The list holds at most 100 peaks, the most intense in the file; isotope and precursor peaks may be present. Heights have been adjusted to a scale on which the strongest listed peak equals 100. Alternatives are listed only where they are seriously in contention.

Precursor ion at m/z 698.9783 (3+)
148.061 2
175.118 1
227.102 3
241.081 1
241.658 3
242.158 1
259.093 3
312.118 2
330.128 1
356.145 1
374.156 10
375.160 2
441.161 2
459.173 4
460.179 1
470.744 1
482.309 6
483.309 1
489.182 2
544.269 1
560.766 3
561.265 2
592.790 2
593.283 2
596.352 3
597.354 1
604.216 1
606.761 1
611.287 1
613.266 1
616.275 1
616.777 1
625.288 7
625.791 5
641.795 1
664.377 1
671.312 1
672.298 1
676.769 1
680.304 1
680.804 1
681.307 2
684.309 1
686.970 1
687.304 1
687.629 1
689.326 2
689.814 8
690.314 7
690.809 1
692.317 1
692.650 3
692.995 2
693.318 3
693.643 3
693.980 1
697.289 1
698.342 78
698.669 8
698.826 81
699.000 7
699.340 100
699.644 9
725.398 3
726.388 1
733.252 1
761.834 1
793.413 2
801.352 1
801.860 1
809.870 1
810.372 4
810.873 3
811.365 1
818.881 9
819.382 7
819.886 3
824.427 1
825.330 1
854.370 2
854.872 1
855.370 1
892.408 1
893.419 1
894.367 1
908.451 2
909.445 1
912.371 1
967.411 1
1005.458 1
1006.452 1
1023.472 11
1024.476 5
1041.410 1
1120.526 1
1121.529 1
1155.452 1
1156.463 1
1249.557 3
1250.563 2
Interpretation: EAEEPGPDSENSQENPPLR
How sure: 99%
Not ruled out: n/a
Mods: none; Elemental formula: C85H131N25O37; Theoretical neutral mass: 2093.9138 Da; Precursor mass error: -0.3 ppm; Share of listed intensity explained: 14%; Backbone bonds with an ion: 11 of 18
Assigned peaks: 175.118: y1; 241.658: y4²⁺; 242.158: y4²⁺ 13C; 312.118: b3-H2O; 330.128: b3; 356.145: EEP internal; 441.161: b4-H2O; 459.173: b4; 460.179: b4 13C; 470.744: y8²⁺; 482.309: y4; 483.309: y4 13C; 596.352: y5; 597.354: y5 13C; 684.309: y12-H2O²⁺; 693.318: y12²⁺; 725.398: y6; 761.834: y14-NH3²⁺; 809.870: y15-H2O²⁺; 810.372: y15-NH3²⁺; 810.873: y15-NH3²⁺ 13C; 818.881: y15²⁺; 819.382: y15²⁺ 13C; 819.886: y15²⁺ 13C2; 825.330: b8; 912.371: b9; 1041.410: b10; 1155.452: b11; 1156.463: b11 13C

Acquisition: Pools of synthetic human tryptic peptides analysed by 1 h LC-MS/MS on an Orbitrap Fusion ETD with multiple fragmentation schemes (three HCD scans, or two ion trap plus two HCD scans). Experimental condition: run type: standard. Fragmentation technique: HCD. The peptides are synthetic standards.